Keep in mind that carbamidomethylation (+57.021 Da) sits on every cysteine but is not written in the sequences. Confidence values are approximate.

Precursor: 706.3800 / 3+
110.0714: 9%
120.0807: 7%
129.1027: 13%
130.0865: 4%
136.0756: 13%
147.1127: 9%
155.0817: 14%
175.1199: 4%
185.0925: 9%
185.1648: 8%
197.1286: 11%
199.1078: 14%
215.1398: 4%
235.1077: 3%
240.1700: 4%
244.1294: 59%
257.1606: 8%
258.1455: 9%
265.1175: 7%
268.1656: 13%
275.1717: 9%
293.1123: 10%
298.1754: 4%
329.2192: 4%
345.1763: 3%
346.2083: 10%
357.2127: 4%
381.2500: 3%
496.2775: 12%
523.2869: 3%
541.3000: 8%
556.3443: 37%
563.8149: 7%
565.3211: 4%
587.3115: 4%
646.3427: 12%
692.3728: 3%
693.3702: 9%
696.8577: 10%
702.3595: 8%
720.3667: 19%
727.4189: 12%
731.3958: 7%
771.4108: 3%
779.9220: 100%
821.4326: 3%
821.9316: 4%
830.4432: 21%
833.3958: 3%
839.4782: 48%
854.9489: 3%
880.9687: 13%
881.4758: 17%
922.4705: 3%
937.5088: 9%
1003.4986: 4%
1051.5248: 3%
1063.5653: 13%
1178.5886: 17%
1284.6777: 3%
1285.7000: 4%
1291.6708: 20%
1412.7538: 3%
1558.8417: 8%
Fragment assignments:
| m/z | ion |
|---|---|
| 147.1127 | y1 |
| 275.1717 | y2 |
| 346.2083 | y3 |
| 556.3443 | y5 |
| 839.4782 | y7 |
| 1063.5653 | y9 |
| 1178.5886 | y10 |
| 1291.6708 | y11 |
| 646.3427 | y11(2+) |
| 731.3958 | y13(2+) |
| 1558.8417 | y14 |
| 779.9220 | y14(2+) |
| 830.4432 | y15(2+) |
| 880.9687 | y16(2+) |
| 937.5088 | y17(2+) |
| 244.1294 | b3 |
| 357.2127 | b4 |
| 129.1027 | y1-H2O |
| 130.0865 | y1-NH3 |
| 257.1606 | y2-H2O |
| 258.1455 | y2-NH3 |
| 523.2869 | y9-H2O(2+) |
| 771.4108 | y14-NH3(2+) |
| 821.4326 | y15-H2O(2+) |
| 821.9316 | y15-NH3(2+) |
| 541.3000 | b6-H2O |
| 329.2192 | a4 |
| 155.0817 | PG internal |
| 197.1286 | IT-H2O internal |
| 199.1078 | TP internal |
| 215.1398 | IT internal |
| 268.1656 | PGI internal |
| 381.2500 | PGII internal |
| 496.2775 | PGIID internal |
| 693.3702 | PWPLAQ internal |
| 110.0714 | immonium H |
| 881.4758 | y16(2+)+i |
Match: SGVITTPGIIDSHPWPLAQK, probability 90%
Chemical formula: C97H153N25O28
Calculated mass: 2116.1317 Da
Precursor error: -6.4 ppm
Protein: Carboxylesterase 3 (CES3, Q6UWW8)
Position in protein: 255-274
Organism: Homo sapiens
Residues whose order the peaks leave open: S1-V3, G8-I9, S12-H13, P14-W15, P16-L17

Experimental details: Origin (species): Homo sapiens. Dissociation method: HCD.